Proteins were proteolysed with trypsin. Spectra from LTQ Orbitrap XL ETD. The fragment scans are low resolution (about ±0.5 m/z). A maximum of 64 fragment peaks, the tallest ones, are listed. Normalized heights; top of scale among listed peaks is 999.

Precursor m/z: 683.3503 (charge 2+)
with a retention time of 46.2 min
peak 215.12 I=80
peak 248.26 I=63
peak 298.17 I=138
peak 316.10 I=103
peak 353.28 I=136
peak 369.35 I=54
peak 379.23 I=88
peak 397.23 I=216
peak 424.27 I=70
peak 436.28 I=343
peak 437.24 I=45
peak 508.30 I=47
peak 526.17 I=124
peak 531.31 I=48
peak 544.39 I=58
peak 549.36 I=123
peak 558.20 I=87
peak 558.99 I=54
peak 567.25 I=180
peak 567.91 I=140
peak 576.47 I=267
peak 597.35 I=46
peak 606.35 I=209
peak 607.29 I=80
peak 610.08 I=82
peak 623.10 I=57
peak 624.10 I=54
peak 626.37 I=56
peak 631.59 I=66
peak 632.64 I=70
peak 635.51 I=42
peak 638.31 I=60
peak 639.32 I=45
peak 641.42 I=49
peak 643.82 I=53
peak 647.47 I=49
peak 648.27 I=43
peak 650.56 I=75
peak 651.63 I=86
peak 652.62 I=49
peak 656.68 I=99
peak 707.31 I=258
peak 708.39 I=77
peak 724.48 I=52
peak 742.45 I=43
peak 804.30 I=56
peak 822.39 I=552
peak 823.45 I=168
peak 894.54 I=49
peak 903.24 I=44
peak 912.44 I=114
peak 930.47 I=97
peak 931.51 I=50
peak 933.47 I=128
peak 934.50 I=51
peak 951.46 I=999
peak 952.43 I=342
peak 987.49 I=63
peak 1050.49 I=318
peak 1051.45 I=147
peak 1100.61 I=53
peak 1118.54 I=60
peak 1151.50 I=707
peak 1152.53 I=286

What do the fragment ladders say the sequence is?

Precursor (2+) at m/z 683.3503: neutral mass 1364.686 Da.

y-ion series, C-terminus onward, starting at 19.018 (water plus a proton):
y2 248.26: +229.24 = a gap (could be D + N, or K/Q + T, in either order)
y3 379.23: +130.97 = M
y4 436.28: +57.05 = G
y5 549.36: +113.08 = L/I
y6 606.35: +56.99 = G
y7 707.31: +100.96 = T
y8 822.39: +115.08 = D
y9 951.46: +129.07 = E
y10 1050.49: +99.03 = V
y11 1151.50: +101.01 = T
MH+ - last y ion: 214.19 = a gap (could be D + V, or L/I + T, in either order)

b-ion series, N-terminus onward, starting at 1.007 (a proton):
b2 215.12: +214.11 = a gap (could be D + V, or L/I + T, in either order)
b3 316.10: +100.98 = T
b5 544.39: +228.29 = a gap (could be D + L/I, or E + V, or M + P, or N + N, in either order)
b(n) 930.47: +386.08 = a gap of unknown composition
b(n) 987.49: +57.02 = G
b(n) 1118.54: +131.05 = M
Subtracting water and the last b ion from MH+: 229.14 = a gap (could be D + N, or K/Q + T, in either order)

From these steps alone: [gap 214.11]TVEDTGLGM[gap 229.24]. L stands for leucine or isoleucine, which have the same mass.

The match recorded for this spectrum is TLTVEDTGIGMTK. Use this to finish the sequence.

TL weighs 214.132, for the gap of 214.11.
TK weighs 229.143, for the gap of 229.24.
Whole peptide: calculated 1364.686 Da, measured 1364.686.

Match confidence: 99%
Peak identities: {"215.12": "b(2)", "248.26": "y(2)", "298.17": "b(3)-H2O", "316.10": "b(3)", "379.23": "y(3)", "397.23": "b(4)-H2O", "436.28": "y(4)", "437.24": "y(4) M+1", "526.17": "b(5)-H2O or y(10)^2", "531.31": "y(5)-H2O", "544.39": "b(5)", "549.36": "y(5)", "567.25": "y(11)-H2O^2", "576.47": "y(11)^2", "606.35": "y(6)", "607.29": "y(6) M+1", "641.42": "b(6)-H2O", "707.31": "y(7)", "708.39": "y(7) M+1", "742.45": "b(7)-H2O", "804.30": "y(8)-H2O", "822.39": "y(8)", "823.45": "y(8) M+1", "912.44": "b(9)-H2O", "930.47": "b(9)", "931.51": "b(9) M+1", "933.47": "y(9)-H2O", "951.46": "y(9)", "952.43": "y(9) M+1", "987.49": "b(10)", "1050.49": "y(10)", "1051.45": "y(10) M+1", "1100.61": "b(11)-H2O", "1118.54": "b(11)", "1151.50": "y(11)", "1152.53": "y(11) M+1"}